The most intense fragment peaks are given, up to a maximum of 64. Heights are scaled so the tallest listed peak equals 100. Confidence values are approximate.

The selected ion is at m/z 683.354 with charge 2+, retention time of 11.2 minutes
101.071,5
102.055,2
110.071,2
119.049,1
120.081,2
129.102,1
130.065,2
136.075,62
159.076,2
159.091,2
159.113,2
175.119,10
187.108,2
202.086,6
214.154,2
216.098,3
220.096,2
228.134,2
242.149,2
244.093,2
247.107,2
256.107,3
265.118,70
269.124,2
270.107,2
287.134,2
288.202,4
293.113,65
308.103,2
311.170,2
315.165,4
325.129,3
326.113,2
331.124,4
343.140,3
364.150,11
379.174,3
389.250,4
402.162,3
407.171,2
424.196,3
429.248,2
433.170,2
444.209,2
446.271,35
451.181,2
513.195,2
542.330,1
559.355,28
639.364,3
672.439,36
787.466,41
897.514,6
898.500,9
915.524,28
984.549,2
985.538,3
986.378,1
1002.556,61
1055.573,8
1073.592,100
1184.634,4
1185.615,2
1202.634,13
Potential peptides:
#1 YEASQDLLGTLR [0.99]
Mods: none | Chemical formula: C59H96N16O21 | Calculated monoisotopic mass: 1364.6936 Da | Matched intensity: 91% | Backbone bonds with an ion: 11 of 11 | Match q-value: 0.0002 | Residues whose order the peaks leave open: none
Assignments: imm Q 101.07 | imm E 102.06 | imm Y 136.08 | int. AS 159.08 | y1+ 175.12 | int. SQ 216.10 | int. QD 244.09 | a2+ 265.12 | int. ASQ-H2O 269.12 | int. ASQ 287.13 | y2+ 288.20 | b2+ 293.11 | int. SQD 331.12 | b3+ 364.15 | y3+ 389.25 | int. ASQD 402.16 | y4-NH3+ 429.25 | b4-H2O+ 433.17 | int. SQDL 444.21 | y4+ 446.27 | b4+ 451.18 | y5-NH3+ 542.33 | y5+ 559.36 | y6+ 672.44 | y7+ 787.47 | y8-H2O+ 897.51 | y8-NH3+ 898.50 | y8+ 915.52 | y9-H2O+ 984.55 | y9-NH3+ 985.54 | y9+ 1002.56 | y10-H2O+ 1055.57 | y10+ 1073.59 | y11-H2O+ 1184.63 | y11-NH3+ 1185.62 | y11+ 1202.63

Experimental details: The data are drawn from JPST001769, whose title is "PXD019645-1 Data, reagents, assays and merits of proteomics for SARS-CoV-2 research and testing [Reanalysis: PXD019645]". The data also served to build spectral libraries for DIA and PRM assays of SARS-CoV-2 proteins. Digested with trypsin. Mass spectrometer: Orbitrap Fusion Lumos.